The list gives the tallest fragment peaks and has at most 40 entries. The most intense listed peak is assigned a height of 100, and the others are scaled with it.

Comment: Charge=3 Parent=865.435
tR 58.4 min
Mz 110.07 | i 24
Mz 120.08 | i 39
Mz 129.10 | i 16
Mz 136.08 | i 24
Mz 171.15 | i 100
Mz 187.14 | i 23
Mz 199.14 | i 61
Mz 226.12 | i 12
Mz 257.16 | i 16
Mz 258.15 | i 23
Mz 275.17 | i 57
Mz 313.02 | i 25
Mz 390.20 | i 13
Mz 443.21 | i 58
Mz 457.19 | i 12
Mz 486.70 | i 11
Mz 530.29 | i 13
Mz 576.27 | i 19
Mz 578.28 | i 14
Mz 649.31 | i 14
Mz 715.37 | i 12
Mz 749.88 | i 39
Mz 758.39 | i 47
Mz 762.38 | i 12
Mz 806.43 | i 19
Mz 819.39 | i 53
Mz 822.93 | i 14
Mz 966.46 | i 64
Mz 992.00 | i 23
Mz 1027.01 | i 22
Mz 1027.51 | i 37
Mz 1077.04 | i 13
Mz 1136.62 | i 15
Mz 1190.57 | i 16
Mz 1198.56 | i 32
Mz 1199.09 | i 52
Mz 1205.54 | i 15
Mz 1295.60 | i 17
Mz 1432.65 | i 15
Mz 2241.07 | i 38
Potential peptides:
  VVEDVAWHLLHESLFGSVADDQK	near certain
Mods: none; Calculated mass: 2593.2813 Da; Matched intensity: 63%; Backbone bonds with an ion: 11 of 22
Interpreted peaks: 110.07 = immonium H, 120.08 = immonium F, 129.10 = y_1-H2O, 171.15 = a_2, 199.14 = b_2, 257.16 = y_2-H2O, 258.15 = y_2-NH3, 275.17 = y_2, 390.20 = y_3, 443.21 = b_4, 576.27 = y_5, 758.39 = b_13 2+, 819.39 = y_8, 966.46 = y_9, 1027.01 = y_18 2+, 1027.51 = y_18 2+ 13C, 1198.56 = y_21 2+, 1295.60 = y_12, 1432.65 = y_13

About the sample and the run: The sample under study is from Homo sapiens. The peptide ions were fragmented by HCD.